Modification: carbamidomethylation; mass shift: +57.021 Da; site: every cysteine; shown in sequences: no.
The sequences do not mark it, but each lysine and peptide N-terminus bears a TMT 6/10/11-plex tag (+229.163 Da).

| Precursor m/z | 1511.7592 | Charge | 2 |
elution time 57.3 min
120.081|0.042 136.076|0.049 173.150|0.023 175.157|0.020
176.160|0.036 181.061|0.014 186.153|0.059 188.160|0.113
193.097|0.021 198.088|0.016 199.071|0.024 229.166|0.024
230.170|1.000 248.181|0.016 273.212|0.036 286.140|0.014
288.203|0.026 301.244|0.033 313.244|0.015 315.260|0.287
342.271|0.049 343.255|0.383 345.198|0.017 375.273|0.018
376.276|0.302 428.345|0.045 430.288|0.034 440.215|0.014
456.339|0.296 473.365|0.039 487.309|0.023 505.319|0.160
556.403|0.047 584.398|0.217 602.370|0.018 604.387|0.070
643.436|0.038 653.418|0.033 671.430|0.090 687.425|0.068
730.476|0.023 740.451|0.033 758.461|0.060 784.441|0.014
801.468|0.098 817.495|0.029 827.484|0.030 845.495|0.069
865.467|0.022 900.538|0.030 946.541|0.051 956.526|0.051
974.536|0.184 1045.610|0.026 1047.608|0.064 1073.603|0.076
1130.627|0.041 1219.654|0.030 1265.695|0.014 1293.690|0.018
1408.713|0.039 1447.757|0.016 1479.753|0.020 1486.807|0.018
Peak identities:
whole tag	230.170
b1	343.255
y1	376.276
b2	456.339
a1	315.260
b3	584.398
b7	974.536
y2	505.319
y5-CH4SO	801.468
b4	671.430
b8	1073.603
y3	604.387
b6	845.495
y4-CH4SO	687.425
y7-CH4SO	1047.608
b5	758.461
b7-H2O	956.526
a7	946.541
imm Y	136.076
a3	556.403
a2	428.345
imm F	120.081
b9	1130.627
b11	1408.713
a4	643.436
b5-H2O	740.451
b4-H2O	653.418
b6-H2O	827.484
y6-CH4SO	900.538
y9-CH4SO	1219.654
a6	817.495
a8	1045.610
y2-H2O	487.309
y5	865.467
b12	1479.753
b10	1293.690
int(EVG)	286.140
a10	1265.695
Best match: ILQSSSEVGYDAM(ox)LGDFVNM(ox)VEK
ID confidence: 99%
Molecular formula: C126[13C]8H214N28[15N]2O44S2
Share of listed intensity explained: 85%
Bond coverage: 16 of 22
Residues the ladder does not order: M13-V18, N19-M20

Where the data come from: The biological source of the sample is Mus musculus. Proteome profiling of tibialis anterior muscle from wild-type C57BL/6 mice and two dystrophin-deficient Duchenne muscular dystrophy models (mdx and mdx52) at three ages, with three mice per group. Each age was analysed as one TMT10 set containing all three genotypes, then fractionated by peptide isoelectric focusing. The digestion used trypsin. Which instrument and fragmentation? Q Exactive and HCD.